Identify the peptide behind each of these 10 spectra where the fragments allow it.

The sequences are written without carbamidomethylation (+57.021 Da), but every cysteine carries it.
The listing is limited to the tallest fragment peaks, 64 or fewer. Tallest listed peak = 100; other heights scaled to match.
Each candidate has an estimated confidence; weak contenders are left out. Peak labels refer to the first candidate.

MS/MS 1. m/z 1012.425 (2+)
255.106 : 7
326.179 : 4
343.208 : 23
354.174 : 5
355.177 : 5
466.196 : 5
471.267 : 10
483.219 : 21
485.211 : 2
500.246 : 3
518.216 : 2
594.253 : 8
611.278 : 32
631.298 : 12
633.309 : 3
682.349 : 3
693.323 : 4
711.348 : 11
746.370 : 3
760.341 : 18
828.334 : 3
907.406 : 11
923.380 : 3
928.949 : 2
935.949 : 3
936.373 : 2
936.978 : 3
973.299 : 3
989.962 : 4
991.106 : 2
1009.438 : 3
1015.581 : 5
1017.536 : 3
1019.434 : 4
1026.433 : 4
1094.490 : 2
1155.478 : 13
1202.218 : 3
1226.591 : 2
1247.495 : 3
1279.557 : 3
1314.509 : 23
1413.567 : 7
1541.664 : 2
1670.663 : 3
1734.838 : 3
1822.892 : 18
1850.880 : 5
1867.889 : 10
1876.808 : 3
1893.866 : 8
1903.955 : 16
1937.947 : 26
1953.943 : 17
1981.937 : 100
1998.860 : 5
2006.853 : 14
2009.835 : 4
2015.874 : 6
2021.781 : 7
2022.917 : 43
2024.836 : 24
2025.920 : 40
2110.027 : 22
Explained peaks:
255.106  b2
326.179  a3
343.208  y3
354.174  b3
466.196  b4-NH3
471.267  y4
483.219  b4
594.253  b5-NH3
611.278  b5
631.298  y5
693.323  b6-NH3
760.341  y6
907.406  y7
1247.495  b10-NH3
1314.509  y10
1413.567  y11
1670.663  y13
Top candidate: [+26.0157]-NNVEQVCCSFECQPAR
Confidence in the match: highly likely, 85%
Theoretical neutral mass: 2022.8346 Da
Bonds covered: 10 of 15
Protein match: Collagen alpha-1(VI) chain (COL6A1, P12109)

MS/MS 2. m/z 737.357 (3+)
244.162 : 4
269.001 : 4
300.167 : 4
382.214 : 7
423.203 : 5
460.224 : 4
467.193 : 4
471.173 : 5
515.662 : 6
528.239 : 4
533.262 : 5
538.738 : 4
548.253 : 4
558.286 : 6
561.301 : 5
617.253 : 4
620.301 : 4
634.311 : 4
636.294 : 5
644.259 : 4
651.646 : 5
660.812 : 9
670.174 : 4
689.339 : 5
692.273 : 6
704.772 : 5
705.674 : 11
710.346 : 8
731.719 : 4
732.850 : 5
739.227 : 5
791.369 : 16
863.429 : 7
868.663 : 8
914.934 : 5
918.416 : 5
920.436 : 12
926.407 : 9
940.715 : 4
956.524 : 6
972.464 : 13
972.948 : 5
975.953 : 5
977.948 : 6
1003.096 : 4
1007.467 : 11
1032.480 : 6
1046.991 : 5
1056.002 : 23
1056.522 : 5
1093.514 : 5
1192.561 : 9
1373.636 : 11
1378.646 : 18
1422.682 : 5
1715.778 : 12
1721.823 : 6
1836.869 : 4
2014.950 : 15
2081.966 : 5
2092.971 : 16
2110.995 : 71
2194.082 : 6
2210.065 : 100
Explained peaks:
382.214  b4
460.224  y8^2+
914.934  y16^2+
1007.467  y18^2+
1046.991  y19-H2O^2+
1056.002  y19^2+
1192.561  b11
1373.636  y12
1715.778  y15
2092.971  y19-H2O
2110.995  y19
2210.065  prec
Top candidate: VPANLENVGFEVQTAEDDLK + a sodium ion in place of a proton (+21.982 Da) (site open)
Confidence in the match: about even, 40%

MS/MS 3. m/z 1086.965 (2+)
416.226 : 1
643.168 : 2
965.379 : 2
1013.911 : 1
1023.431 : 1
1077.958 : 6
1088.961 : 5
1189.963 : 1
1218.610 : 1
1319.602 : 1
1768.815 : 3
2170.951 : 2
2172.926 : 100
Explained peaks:
643.168  b5
1013.911  y17-NH3^2+
1077.958  prec-H2O^2+
1768.815  y15
2172.926  prec
Top candidate: ECDTDGWTNDIPICEVVK plus a sodium ion in place of a proton (+21.982 Da), site not determined
Confidence in the match: about even, 40%

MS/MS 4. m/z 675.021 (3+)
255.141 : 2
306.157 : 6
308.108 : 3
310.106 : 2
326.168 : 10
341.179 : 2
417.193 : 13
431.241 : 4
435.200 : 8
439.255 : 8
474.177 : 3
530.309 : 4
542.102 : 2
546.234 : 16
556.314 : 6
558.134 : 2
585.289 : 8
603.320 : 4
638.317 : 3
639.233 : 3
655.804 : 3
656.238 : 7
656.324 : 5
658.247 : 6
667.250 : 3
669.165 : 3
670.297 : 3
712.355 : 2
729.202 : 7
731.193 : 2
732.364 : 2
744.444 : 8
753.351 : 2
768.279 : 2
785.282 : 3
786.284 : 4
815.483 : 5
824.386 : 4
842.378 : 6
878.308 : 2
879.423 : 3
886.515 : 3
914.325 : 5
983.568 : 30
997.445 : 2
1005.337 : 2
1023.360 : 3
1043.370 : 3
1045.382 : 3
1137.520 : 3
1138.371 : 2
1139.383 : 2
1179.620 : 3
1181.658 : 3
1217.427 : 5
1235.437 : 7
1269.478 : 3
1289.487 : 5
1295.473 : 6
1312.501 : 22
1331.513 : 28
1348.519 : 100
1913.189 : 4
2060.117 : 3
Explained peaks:
431.241  y3
530.309  y4
585.289  b6
638.317  b7-H2O
656.324  b7
744.444  y6
815.483  y7
824.386  b9-H2O
842.378  b9
886.515  y8
983.568  y9
1181.658  y11
Top candidate: ATS[-18.0106]ETLAADPTPAATIVHFK
Confidence in the match: less likely, 10%
Other contenders: AT[-18.0106]SETLAADPTPAATIVHFK - less likely, 10%; ATSET[-18.0106]LAADPTPAATIVHFK - less likely, 10%; ATSE[-18.0106]TLAADPTPAATIVHFK - less likely, 5%
Too few site-determining ions to place the modification firmly.

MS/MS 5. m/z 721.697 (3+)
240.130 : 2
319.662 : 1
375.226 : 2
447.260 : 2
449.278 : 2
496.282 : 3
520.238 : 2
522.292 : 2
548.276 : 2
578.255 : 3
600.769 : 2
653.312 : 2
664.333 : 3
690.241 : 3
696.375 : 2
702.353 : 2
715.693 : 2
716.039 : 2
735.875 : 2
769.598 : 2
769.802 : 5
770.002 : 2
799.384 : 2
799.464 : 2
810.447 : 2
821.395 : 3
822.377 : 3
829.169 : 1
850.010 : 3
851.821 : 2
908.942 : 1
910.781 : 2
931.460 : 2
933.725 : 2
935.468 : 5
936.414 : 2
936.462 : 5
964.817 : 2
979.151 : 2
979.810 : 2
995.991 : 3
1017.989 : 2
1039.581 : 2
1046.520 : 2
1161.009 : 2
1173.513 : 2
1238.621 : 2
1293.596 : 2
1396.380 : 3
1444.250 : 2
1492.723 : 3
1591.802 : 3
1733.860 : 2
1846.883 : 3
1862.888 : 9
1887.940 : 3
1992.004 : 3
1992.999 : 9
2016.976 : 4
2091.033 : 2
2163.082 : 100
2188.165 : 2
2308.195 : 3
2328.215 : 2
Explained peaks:
375.226  y3
522.292  y4
664.333  y17^3+
715.693  prec-H2O^3+
799.464  b7
821.395  b15^2+
935.468  b17-H2O^2+
995.991  y17^2+
1046.520  y18^2+
1293.596  y11
1492.723  y13
1733.860  y15
1862.888  y16
1887.940  b17
2016.976  b18
2163.082  prec
Top candidate: ATKEQLKAVMDDFAAFVEK, carrying a sodium ion in place of a proton (+21.982 Da) at an undetermined site
Confidence in the match: highly likely, 90%
Protein match: Albumin (ALB, P02768)

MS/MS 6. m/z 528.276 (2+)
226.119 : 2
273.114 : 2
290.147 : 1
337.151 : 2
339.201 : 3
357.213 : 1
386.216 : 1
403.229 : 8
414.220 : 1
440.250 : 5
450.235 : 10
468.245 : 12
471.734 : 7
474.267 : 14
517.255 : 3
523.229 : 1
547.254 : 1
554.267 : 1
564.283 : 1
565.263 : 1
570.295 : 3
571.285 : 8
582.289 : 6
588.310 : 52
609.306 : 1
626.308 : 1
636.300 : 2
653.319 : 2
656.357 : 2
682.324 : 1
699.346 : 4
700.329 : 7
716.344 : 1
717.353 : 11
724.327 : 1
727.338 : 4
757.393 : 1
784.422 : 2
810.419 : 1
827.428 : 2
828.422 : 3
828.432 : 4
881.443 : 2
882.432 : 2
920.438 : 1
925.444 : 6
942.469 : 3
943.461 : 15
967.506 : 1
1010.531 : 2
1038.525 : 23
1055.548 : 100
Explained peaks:
273.114  y2-NH3
290.147  y2
339.201  b3-H2O
357.213  b3
403.229  y3
414.220  y7^2+
440.250  a4
450.235  b4-H2O
468.245  b4
471.734  y8^2+
474.267  y4
564.283  b5-H2O
565.263  b5-NH3
570.295  y5-H2O
571.285  y5-NH3
582.289  b5
588.310  y5
636.300  b6-NH3
653.319  b6
682.324  y6-NH3
699.346  y6
810.419  y7-NH3
827.428  y7
881.443  b8
925.444  y8-NH3
942.469  y8
1055.548  prec
Top candidate: LDKE[-18.0106]NAIDR
Confidence in the match: about even, 45%
Other contenders: LD[-18.0106]KENAIDR - less likely, 35%; LDKE[-18.0106]NALDR - less likely, 10%

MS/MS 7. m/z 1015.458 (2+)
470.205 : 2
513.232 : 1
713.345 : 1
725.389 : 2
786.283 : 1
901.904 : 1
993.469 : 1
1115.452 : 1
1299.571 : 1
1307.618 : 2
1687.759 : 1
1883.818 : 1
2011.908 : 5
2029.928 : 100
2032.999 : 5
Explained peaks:
470.205  y3
513.232  b5-H2O
713.345  b7-H2O
901.904  y15^2+
1115.452  y8
1299.571  y10
1687.759  y14
1883.818  b16
2029.928  prec
Top candidate: NLDSTTVAIHDEEIYCK plus a sodium ion in place of a proton (+21.982 Da), site not determined
Confidence in the match: about even, 40%

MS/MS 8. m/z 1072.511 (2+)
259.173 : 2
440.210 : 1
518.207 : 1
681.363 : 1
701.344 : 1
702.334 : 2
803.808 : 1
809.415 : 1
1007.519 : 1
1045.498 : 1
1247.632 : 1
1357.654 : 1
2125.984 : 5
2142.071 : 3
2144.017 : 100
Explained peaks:
701.344  b6
809.415  y7
2144.017  prec
Top candidate: KQTIDN[+0.9840]SQGAYQEAFDISK
Confidence in the match: about even, 40%
Other contenders: KQ[+0.9840]TIDNSQGAYQEAFDISK - less likely, 10%
Too few site-determining ions to place the modification firmly.

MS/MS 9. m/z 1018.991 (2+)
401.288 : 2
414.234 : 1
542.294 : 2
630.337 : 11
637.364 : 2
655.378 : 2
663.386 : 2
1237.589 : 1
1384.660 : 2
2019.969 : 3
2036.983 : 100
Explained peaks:
401.288  y3
663.386  y5
2036.983  prec
Top candidate: CAPGVVGPAEADIDFDIIR and a sodium ion in place of a proton (+21.982 Da), position not fixed by the fragments
Confidence in the match: about even, 40%

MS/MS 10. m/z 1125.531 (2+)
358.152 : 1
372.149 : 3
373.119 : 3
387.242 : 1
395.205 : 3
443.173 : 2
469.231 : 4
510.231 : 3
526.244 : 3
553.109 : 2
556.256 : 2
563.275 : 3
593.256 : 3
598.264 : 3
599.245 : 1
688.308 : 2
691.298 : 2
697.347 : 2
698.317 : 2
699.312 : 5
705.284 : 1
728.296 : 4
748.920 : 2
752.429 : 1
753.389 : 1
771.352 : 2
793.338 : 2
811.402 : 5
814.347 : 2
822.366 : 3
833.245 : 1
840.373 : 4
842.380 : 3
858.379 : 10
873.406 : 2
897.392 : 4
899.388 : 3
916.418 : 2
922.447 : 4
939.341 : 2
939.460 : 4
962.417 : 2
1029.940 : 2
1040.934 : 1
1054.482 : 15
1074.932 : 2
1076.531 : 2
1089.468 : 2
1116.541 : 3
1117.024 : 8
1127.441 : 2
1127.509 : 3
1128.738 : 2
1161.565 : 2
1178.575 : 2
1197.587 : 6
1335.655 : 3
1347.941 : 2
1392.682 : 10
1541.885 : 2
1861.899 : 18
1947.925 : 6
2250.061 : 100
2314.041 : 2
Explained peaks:
372.149  b4-H2O
395.205  y3
469.231  int(PEEL)
510.231  y4
698.317  y6
753.389  y14^2+
811.402  y7
840.373  b8-H2O
858.379  b8
873.406  y16-H2O^2+
897.392  b9-H2O
922.447  y17-NH3^2+
939.460  y8
1054.482  y9
1116.541  prec-H2O^2+
1117.024  prec-NH3^2+
1178.575  b12-H2O
1335.655  y12
1392.682  y13
1947.925  y18
2250.061  prec
Top candidate: SNTSPEELGPLAN[+0.9840]QLTSDYGR
Confidence in the match: highly likely, 95%
Theoretical neutral mass: 2249.0448 Da
Bonds covered: 10 of 20
Protein match: Talin-1 (TLN1, Q9Y490)

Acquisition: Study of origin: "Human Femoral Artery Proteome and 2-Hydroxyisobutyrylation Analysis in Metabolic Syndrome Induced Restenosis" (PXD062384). The material is from Homo sapiens. Digested with trypsin. Tandem mass spectra were obtained on timsTOF Pro. The software merged each recognised isotope cluster into one peak at charge 1.